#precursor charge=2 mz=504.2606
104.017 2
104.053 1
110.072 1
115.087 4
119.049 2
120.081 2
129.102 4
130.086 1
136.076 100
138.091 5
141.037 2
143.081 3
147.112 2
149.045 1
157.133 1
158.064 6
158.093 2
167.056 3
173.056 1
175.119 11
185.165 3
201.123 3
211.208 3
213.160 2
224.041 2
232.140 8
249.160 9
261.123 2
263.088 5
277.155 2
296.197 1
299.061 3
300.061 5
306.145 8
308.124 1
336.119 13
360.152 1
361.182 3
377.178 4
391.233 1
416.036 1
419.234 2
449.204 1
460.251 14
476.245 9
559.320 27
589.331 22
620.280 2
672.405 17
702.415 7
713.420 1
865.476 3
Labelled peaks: imm. Y at 136.076, y5 at 559.320, y6 at 672.405, y4 at 460.251, b3 at 336.119, y1 at 175.119, internal-YI-CO at 249.160, y2 at 232.140, internal-IV-CO at 185.165, y3 at 361.182, y1-NH3 at 158.093, internal-YI at 277.155, internal-IV at 213.160, b2 at 173.056, a3 at 308.124, b4 at 449.204
Assignment: DGYIVVEGR
Posterior probability: 0.99
Modified residues: none
Molecular formula: C44H70N12O15
Cleavages seen: 7 of 8
Source protein: 2,3-dihydroxybenzoate-AMP ligase (dhbE, P40871)
Residues: 420-428
Residues the ladder does not order: D1-G2

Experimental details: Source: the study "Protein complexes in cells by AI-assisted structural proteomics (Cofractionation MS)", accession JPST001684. Sample: Bacillus subtilis subsp. subtilis str. 168. Sample details: strain: 168. Protease: trypsin. Data were collected on Q Exactive.